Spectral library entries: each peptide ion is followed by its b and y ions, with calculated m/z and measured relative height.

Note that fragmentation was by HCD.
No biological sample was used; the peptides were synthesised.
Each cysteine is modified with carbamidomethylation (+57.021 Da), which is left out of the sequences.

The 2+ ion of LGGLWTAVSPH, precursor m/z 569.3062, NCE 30
<pre>
156.077	39 y1
171.113	22 b2
228.134	93 b3
253.130	97 y2
340.162	56 y3
341.218	22 b4
399.201	10 y7 2+
439.230	27 y4
510.267	47 y5
527.298	20 b5
611.315	100 y6
628.345	6 b6
699.382	7 b7
797.394	97 y7
910.478	3 y8
967.500	11 y9
1024.521	19 y10
</pre>

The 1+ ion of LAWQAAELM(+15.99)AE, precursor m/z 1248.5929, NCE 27
<pre>
185.128	3 b2
366.133	34 y3
371.208	15 b3
479.217	22 y4
499.266	30 b4
570.303	56 b5
608.260	7 y5
641.341	55 b6
679.297	16 y6
750.334	19 y7
770.383	100 b7
878.392	9 y8
883.467	55 b8
1030.503	33 b9
1064.472	14 y9
1101.540	14 b10
</pre>

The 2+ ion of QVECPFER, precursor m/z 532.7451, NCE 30
<pre>
175.119	16 y1
228.134	7 b2
274.645	11 y4 2+
304.162	7 y2
354.660	8 y5 2+
357.177	7 b3
451.230	6 y3
548.283	100 y4
708.313	39 y5
837.356	69 y6
936.424	7 y7
</pre>

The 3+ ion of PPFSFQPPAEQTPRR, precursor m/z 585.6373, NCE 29
<pre>
175.119	10 y1
195.113	6 b2
329.193	17 y5 2+
342.181	6 b3
428.273	6 y3
429.213	6 b4
477.759	7 y8 2+
526.286	86 y9 2+
576.282	7 b5
590.315	18 y10 2+
657.379	6 y5
663.849	27 y11 2+
704.340	22 b6
707.365	87 y12 2+
780.900	74 y13 2+
790.896	5 b14 2+
829.426	100 y14 2+
857.459	1 y7
954.512	3 y8
1051.564	5 y9
1098.526	1 b10
</pre>

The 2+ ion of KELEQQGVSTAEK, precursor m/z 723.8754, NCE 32
<pre>
147.113	70 y1
258.145	87 b2
276.155	57 y2
347.193	39 y3
371.229	26 b3
407.209	13 b7 2+
448.240	26 y4
500.271	22 b4
535.272	100 y5
628.330	17 b5
691.362	52 y7
756.389	22 b6
813.410	17 b7
819.421	30 y8
912.479	39 b8
947.479	35 y9
999.511	17 b9
1076.522	52 y10
1100.558	13 b10
1171.595	26 b11
1189.606	70 y11
1300.638	43 b12
1318.649	43 y12
</pre>

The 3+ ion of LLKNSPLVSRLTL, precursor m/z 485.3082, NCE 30
<pre>
132.102	8 y1
227.175	9 b2
233.150	5 y2
278.676	2 b5 2+
327.203	28 b6 2+
344.721	4 y6 2+
383.745	4 b7 2+
449.790	5 y8 2+
469.313	2 b4
502.335	6 y4
554.846	4 b10 2+
556.345	24 b5
589.367	88 y5
611.388	3 b11 2+
614.375	15 y11 2+
653.398	9 b6
661.911	4 b12 2+
670.917	8 y12 2+
688.435	100 y6
766.482	16 b7
801.519	14 y7
898.572	5 y8
985.604	2 y9
1099.647	3 y10
</pre>

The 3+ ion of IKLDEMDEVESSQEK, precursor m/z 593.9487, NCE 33
<pre>
147.113	10 y1
242.186	10 b2
276.155	13 y2
289.643	2 y5 2+
355.270	3 b3
403.698	2 y7 2+
404.214	6 y3
423.207	6 b7 2+
470.297	6 b4
487.729	2 b8 2+
491.246	22 y4
578.278	71 y5
599.340	8 b5
645.300	3 b11 2+
707.321	100 y6
730.380	9 b6
806.389	23 y7
817.367	1 b14 2+
833.877	2 y14 2+
845.407	24 b7
935.432	6 y8
974.450	40 b8
1050.459	5 y9
1073.518	8 b9
</pre>

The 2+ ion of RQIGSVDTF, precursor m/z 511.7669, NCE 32
<pre>
166.086	43 y1
267.134	21 y2
271.656	1 b5 2+
285.167	5 b2
398.251	9 b3
429.227	3 b8 2+
455.272	7 b4
542.305	25 b5
641.373	33 b6
756.400	100 b7
857.448	28 b8
</pre>

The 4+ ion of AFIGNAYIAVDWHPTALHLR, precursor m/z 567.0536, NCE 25
<pre>
175.119	1 y1
219.113	19 b2
332.197	4 b3
404.245	2 y7 2+
415.888	1 y10 3+
448.911	4 y11 3+
472.590	3 y12 3+
472.775	2 y8 2+
503.261	2 b5
510.284	9 y13 3+
564.639	2 y14 3+
565.815	15 y9 2+
574.298	10 b6
623.328	22 y10 2+
645.339	1 y17 3+
672.862	40 y11 2+
683.034	10 y18 3+
708.381	100 y12 2+
737.362	10 b7
764.923	56 y13 2+
807.484	17 y7
846.454	23 y14 2+
850.446	4 b8
881.973	7 y15 2+
921.483	2 b9
938.995	1 y16 2+
967.505	6 y17 2+
</pre>

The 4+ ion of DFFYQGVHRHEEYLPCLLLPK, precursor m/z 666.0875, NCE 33
<pre>
147.113	29 y1
244.166	100 y2
263.103	28 b2
357.250	20 y3
410.171	12 b3
420.754	39 y7 2+
470.334	12 y4
583.418	14 y5
708.826	12 b11 2+
743.448	15 y6
751.393	14 y18 3+
756.400	6 y12 2+
773.347	42 b12 2+
800.416	11 y19 3+
840.501	55 y7
854.879	62 b13 2+
911.421	27 b14 2+
981.025	7 y16 2+
994.442	9 b8
1039.963	6 b16 2+
1150.543	6 b9
</pre>

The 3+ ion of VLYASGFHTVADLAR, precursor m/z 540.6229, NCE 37
<pre>
175.119	40 y1
213.160	37 b2
246.156	4 y2
359.240	63 y3
376.223	2 b3
441.743	34 y8 2+
474.267	10 y4
515.277	2 y9 2+
543.788	8 y10 2+
545.304	38 y5
587.304	26 y11 2+
622.823	39 y12 2+
644.373	56 y6
704.354	24 y13 2+
745.420	100 y7
882.479	59 y8
1029.548	8 y9
1086.569	11 y10
1173.601	19 y11
1244.638	4 y12
</pre>

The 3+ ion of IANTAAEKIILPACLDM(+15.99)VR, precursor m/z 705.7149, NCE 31
<pre>
175.119	7 y1
185.128	15 b2
274.187	1 y2
299.171	5 b3
400.219	7 b4
405.186	4 y6 2+
421.223	7 y3
456.761	4 b9 2+
471.256	5 b5
489.231	75 y8 2+
513.303	5 b10 2+
536.250	12 y4
542.293	2 b6
545.773	8 y9 2+
649.334	18 y5
671.336	6 b7
722.904	3 y12 2+
799.431	16 b8
809.364	28 y6
822.944	2 y14 2+
858.463	3 y15 2+
880.402	22 y7
908.987	2 y16 2+
912.515	42 b9
966.008	7 y17 2+
977.454	100 y8
1001.527	6 y18 2+
1025.599	33 b10
1090.538	16 y9
1138.683	12 b11
1203.622	12 y10
1316.707	5 y11
</pre>